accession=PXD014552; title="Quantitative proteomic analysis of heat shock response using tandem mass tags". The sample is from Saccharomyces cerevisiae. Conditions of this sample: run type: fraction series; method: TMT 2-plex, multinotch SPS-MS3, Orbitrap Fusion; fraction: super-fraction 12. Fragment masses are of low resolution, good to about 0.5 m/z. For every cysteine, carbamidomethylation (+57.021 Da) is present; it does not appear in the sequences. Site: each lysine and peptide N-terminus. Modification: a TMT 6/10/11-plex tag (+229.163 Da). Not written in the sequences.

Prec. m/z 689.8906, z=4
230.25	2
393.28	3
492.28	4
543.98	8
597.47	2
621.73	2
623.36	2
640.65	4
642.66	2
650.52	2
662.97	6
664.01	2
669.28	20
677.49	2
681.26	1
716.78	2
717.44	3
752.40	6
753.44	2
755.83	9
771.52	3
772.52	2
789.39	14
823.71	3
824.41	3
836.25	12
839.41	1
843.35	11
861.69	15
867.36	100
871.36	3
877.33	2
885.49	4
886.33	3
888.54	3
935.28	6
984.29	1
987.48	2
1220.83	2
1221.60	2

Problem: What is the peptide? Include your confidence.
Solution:
* YVMESGAKGCEVVVSGKLR (prob. 0.99)

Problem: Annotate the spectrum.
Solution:
789.39: y5
888.54: y6
543.98: y8^2
669.28: y15^3
755.83: y17^3
393.28: b1
492.28: b2
623.36: b3
752.40: b4
839.41: b5
662.97: b8^2
836.25: b11^2
885.49: b12^2
935.28: b13^2
861.69: b18^3
753.44: b4 isotope

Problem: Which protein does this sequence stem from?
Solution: Small ribosomal subunit protein uS3 (RPS3, P05750), residues 125 to 143.

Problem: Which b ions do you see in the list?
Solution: b1, b2, b3, b4, b5, b8, b11, b12, b13 and b18.

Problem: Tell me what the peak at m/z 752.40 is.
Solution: The peak at m/z 752.40 belongs to b4, i.e. the first 4 residues (YVME), charge 1+.

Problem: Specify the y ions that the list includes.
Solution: y5, y6, y8, y15 and y17.